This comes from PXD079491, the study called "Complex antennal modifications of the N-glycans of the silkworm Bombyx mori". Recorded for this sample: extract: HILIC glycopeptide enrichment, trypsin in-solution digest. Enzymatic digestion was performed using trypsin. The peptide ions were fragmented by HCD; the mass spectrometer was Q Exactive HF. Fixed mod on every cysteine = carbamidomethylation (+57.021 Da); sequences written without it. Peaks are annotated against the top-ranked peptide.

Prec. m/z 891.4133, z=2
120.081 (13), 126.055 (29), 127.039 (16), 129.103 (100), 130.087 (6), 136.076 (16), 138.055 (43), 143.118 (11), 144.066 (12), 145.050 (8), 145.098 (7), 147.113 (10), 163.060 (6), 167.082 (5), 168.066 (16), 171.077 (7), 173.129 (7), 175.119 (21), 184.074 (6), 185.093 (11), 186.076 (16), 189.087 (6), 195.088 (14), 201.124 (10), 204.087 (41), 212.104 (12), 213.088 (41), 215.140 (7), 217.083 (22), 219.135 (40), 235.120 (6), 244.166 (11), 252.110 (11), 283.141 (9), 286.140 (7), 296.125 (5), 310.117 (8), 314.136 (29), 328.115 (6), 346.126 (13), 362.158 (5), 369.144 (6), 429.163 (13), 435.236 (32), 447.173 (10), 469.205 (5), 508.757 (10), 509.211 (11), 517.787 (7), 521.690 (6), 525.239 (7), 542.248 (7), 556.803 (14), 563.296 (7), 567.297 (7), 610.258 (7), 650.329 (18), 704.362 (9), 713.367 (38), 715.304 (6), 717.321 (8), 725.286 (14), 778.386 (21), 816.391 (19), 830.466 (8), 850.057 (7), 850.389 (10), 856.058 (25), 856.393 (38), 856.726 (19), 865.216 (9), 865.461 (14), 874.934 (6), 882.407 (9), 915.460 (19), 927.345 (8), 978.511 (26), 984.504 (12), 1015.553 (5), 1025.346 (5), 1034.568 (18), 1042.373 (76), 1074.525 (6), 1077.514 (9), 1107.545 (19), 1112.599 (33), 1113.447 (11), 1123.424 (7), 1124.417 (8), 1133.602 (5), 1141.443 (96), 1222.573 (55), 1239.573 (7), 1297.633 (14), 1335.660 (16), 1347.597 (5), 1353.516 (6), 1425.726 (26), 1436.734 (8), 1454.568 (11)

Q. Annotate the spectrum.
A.
175.12: y(1)
435.24: y(3)
563.30: y(4)
650.33: y(5)
778.39: y(6)
978.51: y(8)
1107.55: y(9)
1222.57: y(10)
1335.66: y(11)
217.08: b(2)
346.13: b(3)
447.17: b(4)
1347.60: b(12)
328.12: b(3)-H2O
429.16: b(4)-H2O
542.25: b(5)-H2O
189.09: a(2)
882.41: parent-H2O++
136.08: immonium Y

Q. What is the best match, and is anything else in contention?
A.
1. TDETIDESIQSQPYR (prob. 99%)

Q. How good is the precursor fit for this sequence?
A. The mass error is +0.3 ppm, as the calculated m/z is 891.4130.

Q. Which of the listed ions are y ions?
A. y1, y3, y4, y5, y6, y8, y9, y10 and y11.